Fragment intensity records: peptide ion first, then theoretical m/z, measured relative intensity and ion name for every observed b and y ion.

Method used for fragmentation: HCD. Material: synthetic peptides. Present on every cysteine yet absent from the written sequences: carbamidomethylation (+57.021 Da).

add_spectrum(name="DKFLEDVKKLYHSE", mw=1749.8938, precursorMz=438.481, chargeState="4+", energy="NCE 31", m_z=np.array([148.060, 235.092, 244.129, 317.166, 324.653, 335.191, 372.151, 373.533, 388.701, 391.198, 406.236, 416.547, 452.748, 454.242, 488.261, 502.282, 503.265, 504.282, 506.277, 535.215, 535.287, 545.963, 552.308, 559.796, 624.317, 633.324, 648.299, 680.859, 690.382, 748.351, 776.394, 904.489]), RelativeIntensity=np.array([37, 47, 48, 4, 4, 100, 26, 11, 7, 78, 2, 2, 60, 9, 3, 53, 20, 47, 15, 23, 5, 12, 3, 71, 67, 11, 21, 36, 4, 19, 32, 10]), ion=["y1", "y2", "b2", "b5^2", "y5^2", "y8^3", "y3", "y9^3", "y6^2", "b3", "b10^3", "y10^3", "y7^2", "y11^3", "b8^2", "y8^2", "y12^3", "b4", "b12^3", "y4", "b13^3", "y13^3", "b9^2", "y9^2", "y10^2", "b5", "y5", "y11^2", "b11^2", "b6", "y6", "y7"])

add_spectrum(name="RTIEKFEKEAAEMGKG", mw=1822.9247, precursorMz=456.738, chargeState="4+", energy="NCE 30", m_z=np.array([186.124, 196.602, 204.134, 258.156, 261.123, 261.156, 296.642, 332.160, 371.240, 387.880, 388.227, 392.196, 411.559, 435.238, 442.224, 460.729, 478.253, 500.283, 516.795, 521.239, 525.250, 540.940, 581.317, 592.276, 598.784, 616.835, 628.378, 652.354, 662.832, 663.313, 716.875, 775.446, 792.356, 904.489, 920.451]), RelativeIntensity=np.array([66, 4, 40, 15, 3, 73, 4, 4, 62, 14, 24, 87, 34, 20, 10, 10, 12, 100, 21, 45, 12, 4, 18, 30, 39, 30, 35, 33, 8, 27, 40, 6, 9, 7, 5]), ion=["b3^2", "y4^2", "y2", "b2", "y5^2", "y3", "y6^2", "y7^2", "b3", "b9^3", "b6^2", "y4", "b10^3", "b11^3", "y12^3", "y9^2", "b12^3", "b4", "b8^2", "y5", "y10^2", "b14^3", "b9^2", "y6", "y11^2", "b10^2", "b5", "b11^2", "y12^2", "y7", "b12^2", "b6", "y8", "b7", "y9"])

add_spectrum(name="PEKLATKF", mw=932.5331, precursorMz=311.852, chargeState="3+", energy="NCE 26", m_z=np.array([166.086, 178.102, 227.103, 233.637, 234.644, 270.163, 290.179, 294.181, 320.687, 354.226, 355.198, 384.734, 395.229, 418.747, 466.266, 468.282, 539.319, 579.350, 640.366, 707.445]), RelativeIntensity=np.array([85, 3, 61, 8, 14, 11, 7, 61, 5, 21, 46, 51, 73, 41, 100, 23, 12, 46, 16, 2]), ion=["y1", "b3^2", "b2", "y4^2", "b4^2", "b5^2", "y5^2", "y2", "b6^2", "y6^2", "b3", "b7^2", "y3", "y7^2", "y4", "b4", "b5", "y5", "b6", "y6"])

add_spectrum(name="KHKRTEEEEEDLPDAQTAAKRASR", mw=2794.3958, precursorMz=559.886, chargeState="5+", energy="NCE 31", m_z=np.array([175.119, 266.161, 353.872, 380.233, 424.565, 430.757, 432.877, 455.249, 471.220, 494.786, 519.770, 530.305, 584.291, 587.818, 636.344, 648.813, 692.886, 706.326, 750.400, 762.868, 868.908]), RelativeIntensity=np.array([2, 2, 2, 4, 78, 16, 2, 1, 5, 15, 3, 41, 10, 49, 100, 9, 2, 85, 1, 31, 2]), ion=["y1", "b2", "y10^3", "y7^2", "y12^3", "y8^2", "b10^3", "b7^2", "b11^3", "y9^2", "b8^2", "y10^2", "b9^2", "y11^2", "y12^2", "b10^2", "y13^2", "b11^2", "y14^2", "b12^2", "b14^2"])

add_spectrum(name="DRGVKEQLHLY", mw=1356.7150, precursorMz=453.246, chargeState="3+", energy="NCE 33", m_z=np.array([182.081, 272.135, 295.165, 329.157, 343.185, 407.214, 428.225, 432.224, 463.756, 465.756, 532.286, 545.308, 556.320, 588.828, 685.363, 802.409, 813.421, 926.505]), RelativeIntensity=np.array([40, 3, 15, 4, 9, 3, 18, 6, 7, 2, 100, 2, 7, 8, 1, 1, 1, 2]), ion=["y1", "b2", "y2", "b3", "b6^2", "b7^2", "b4", "y3", "b8^2", "y7^2", "b9^2", "y4", "b5", "b10^2", "b6", "y6", "b7", "b8"])

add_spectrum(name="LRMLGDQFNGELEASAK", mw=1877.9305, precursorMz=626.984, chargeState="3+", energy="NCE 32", m_z=np.array([147.113, 201.120, 218.150, 270.192, 305.182, 343.686, 376.219, 401.233, 407.716, 481.250, 505.262, 514.317, 566.782, 571.338, 618.346, 686.365, 747.388, 804.410, 814.424, 883.431, 918.453, 961.492, 1065.521, 1132.557, 1261.599]), RelativeIntensity=np.array([13, 6, 9, 7, 20, 14, 30, 9, 9, 3, 34, 24, 6, 14, 60, 67, 14, 65, 100, 11, 50, 19, 11, 2, 2]), ion=["y1", "b3^2", "y2", "b2", "y3", "b6^2", "y4", "b3", "b7^2", "b8^2", "y5", "b4", "b10^2", "b5", "y6", "b6", "y7", "y8", "b7", "y16^2", "y9", "b8", "y10", "b10", "b11"])

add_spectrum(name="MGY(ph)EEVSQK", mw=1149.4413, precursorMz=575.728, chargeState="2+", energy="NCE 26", m_z=np.array([147.113, 189.069, 275.171, 362.203, 432.099, 461.272, 481.697, 510.208, 561.141, 590.314, 690.184, 719.357, 789.253, 876.284, 962.387, 1004.343, 1019.408]), RelativeIntensity=np.array([15, 19, 6, 48, 20, 17, 1, 26, 14, 16, 17, 19, 13, 3, 32, 3, 100]), ion=["y1", "b2", "y2", "y3", "b3", "y4", "y7^2", "y8^2", "b4", "y5", "b5", "y6", "b6", "b7", "y7", "b8", "y8"])

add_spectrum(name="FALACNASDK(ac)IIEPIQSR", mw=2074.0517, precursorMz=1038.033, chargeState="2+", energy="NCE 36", m_z=np.array([175.119, 219.113, 262.151, 332.197, 600.346, 729.389, 842.473, 955.557, 1125.663, 1240.690, 1327.722, 1398.759, 1512.802, 1672.832]), RelativeIntensity=np.array([21, 42, 7, 16, 100, 26, 41, 21, 28, 13, 25, 9, 8, 7]), ion=["y1", "b2", "y2", "b3", "y5", "y6", "y7", "y8", "y9", "y10", "y11", "y12", "y13", "y14"])

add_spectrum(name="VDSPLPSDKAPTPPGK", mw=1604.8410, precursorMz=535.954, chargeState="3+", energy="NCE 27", m_z=np.array([147.113, 215.103, 298.674, 301.187, 302.135, 334.192, 398.240, 499.269, 512.271, 547.796, 596.340, 604.338, 652.864, 667.377, 696.380, 753.894, 795.472, 811.383, 997.531, 1094.584]), RelativeIntensity=np.array([1, 46, 9, 3, 12, 2, 22, 4, 2, 83, 15, 17, 48, 4, 100, 54, 2, 2, 1, 16]), ion=["y1", "b2", "y6^2", "y3", "b3", "y7^2", "y4", "y10^2", "b5", "y11^2", "y6", "y12^2", "y13^2", "y7", "y14^2", "y15^2", "y8", "b8", "y10", "y11"])

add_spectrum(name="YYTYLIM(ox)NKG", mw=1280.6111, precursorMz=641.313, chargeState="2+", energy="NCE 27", m_z=np.array([204.134, 318.177, 327.134, 428.182, 465.213, 478.250, 578.297, 691.381, 704.329, 854.444, 955.492, 1118.555]), RelativeIntensity=np.array([9, 15, 55, 27, 29, 7, 40, 42, 6, 43, 100, 15]), ion=["y2", "y3", "b2", "b3", "y4", "y8^2", "y5", "y6", "b5", "y7", "y8", "y9"])